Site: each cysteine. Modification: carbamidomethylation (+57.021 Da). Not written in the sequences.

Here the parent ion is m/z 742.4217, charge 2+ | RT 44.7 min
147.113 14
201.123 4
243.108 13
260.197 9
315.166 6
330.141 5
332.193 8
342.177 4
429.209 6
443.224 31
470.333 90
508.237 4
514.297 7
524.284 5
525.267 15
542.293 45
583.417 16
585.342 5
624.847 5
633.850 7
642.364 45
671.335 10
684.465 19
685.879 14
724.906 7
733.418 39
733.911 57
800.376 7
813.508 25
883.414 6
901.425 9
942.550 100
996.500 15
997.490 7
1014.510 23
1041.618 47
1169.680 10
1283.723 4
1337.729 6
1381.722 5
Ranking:
1) LSNQVEETLPLLK | 0.99
Chemical formula: C66H114N16O22
Backbone bonds with an ion: 11 of 12
Observed mass: 1482.829 Da
Fragment annotation:
ion	m/z
y1	147.11
y2	260.20
y4	470.33
y5	583.42
y6	684.47
y7	813.51
y8	942.55
y9	1041.62
y10	1169.68
y10(2+)	585.34
y11	1283.72
y11(2+)	642.36
y12(2+)	685.88
b2	201.12
b3	315.17
b4	443.22
b5	542.29
b6	671.34
b7	800.38
b8	901.43
b9	1014.51
b12	1337.73
y11-NH3(2+)	633.85
b5-H2O	524.28
b5-NH3	525.27
b8-H2O	883.41
b9-H2O	996.50
b9-NH3	997.49
a5	514.30
parent-H2O(2+)	733.42
parent-NH3(2+)	733.91
int(NQ)	243.11
int(SNQ)	330.14
int(NQV)	342.18
int(SNQV)	429.21

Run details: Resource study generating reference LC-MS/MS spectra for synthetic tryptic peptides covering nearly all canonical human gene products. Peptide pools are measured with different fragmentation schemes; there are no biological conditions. Conditions of this sample: run type: standard. Note that fragmentation was by HCD. The sample consists of synthetic peptides.